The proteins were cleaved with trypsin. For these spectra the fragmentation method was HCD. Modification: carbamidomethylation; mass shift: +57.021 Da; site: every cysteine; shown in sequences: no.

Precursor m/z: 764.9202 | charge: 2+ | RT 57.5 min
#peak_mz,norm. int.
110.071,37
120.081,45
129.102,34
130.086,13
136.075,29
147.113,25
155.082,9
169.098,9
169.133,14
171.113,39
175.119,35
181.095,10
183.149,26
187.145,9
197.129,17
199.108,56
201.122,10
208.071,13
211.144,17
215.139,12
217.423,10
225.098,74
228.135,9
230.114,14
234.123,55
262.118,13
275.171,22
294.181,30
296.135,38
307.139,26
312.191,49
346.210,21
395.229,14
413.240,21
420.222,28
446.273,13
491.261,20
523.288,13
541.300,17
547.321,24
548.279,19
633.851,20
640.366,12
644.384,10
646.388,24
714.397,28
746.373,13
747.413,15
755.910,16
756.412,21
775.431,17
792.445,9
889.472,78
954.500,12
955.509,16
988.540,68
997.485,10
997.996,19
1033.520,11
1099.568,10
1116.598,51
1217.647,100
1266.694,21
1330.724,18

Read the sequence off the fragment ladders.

The precursor at m/z 764.9202, charge 2+, has a neutral mass of 1527.826 Da.

y ions: C-terminus first, starting mass water plus a proton (19.018):
y1 175.119: +156.101 = R
y(n) 446.273: +271.154 = a gap (residues unknown)
y(n) 547.321: +101.048 = T
y(n) 646.388: +99.067 = V
y(n) 775.431: +129.043 = E
y(n) 889.472: +114.041 = N
y(n) 988.540: +99.068 = V
y(n) 1116.598: +128.058 = Q
y(n) 1217.647: +101.049 = T
y(n) 1330.724: +113.077 = L/I
Difference between MH+ and the last y ion: 198.11 = maybe P + T; order not shown

b ladder as read from the N-terminus, with a proton (1.007) as the base:
b2 199.108: +198.101 = maybe P + T; order not shown
b3 312.191: +113.083 = L/I
b4 413.240: +101.049 = T
b5 541.300: +128.060 = Q
b6 640.366: +99.066 = V

These singly charged ions give only part of the sequence: [198.101 Da]LTQVNEVT[271.154 Da]R. Any L could be I.

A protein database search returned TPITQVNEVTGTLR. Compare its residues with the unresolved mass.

- TP: calculated 198.100, observed 198.101
- GTL: calculated 271.153, observed 271.154
The whole peptide comes to 1527.826 Da, against 1527.826 measured.

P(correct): 0.99
Annotation: 171.113 -> a2, 175.119 -> y1, 181.095 -> b2-H2O, 183.149 -> internal PI-CO, 187.145 -> internal IT-CO, 197.129 -> internal IT-H2O, 199.108 -> b2, 201.122 -> internal VT, 211.144 -> internal PI, 215.139 -> internal IT, 228.135 -> internal QV, 230.114 -> internal TQ, 294.181 -> b3-H2O, 312.191 -> b3, 395.229 -> b4-H2O, 413.240 -> b4, 446.273 -> y4, 523.288 -> b5-H2O, 541.300 -> b5, 547.321 -> y5, 640.366 -> b6, 646.388 -> y6, 714.397 -> y13^2, 755.910 -> p-H2O^2, 756.412 -> p-NH3^2, 775.431 -> y7, 889.472 -> y8, 988.540 -> y9, 1099.568 -> y10-NH3, 1116.598 -> y10, 1217.647 -> y11, 1330.724 -> y12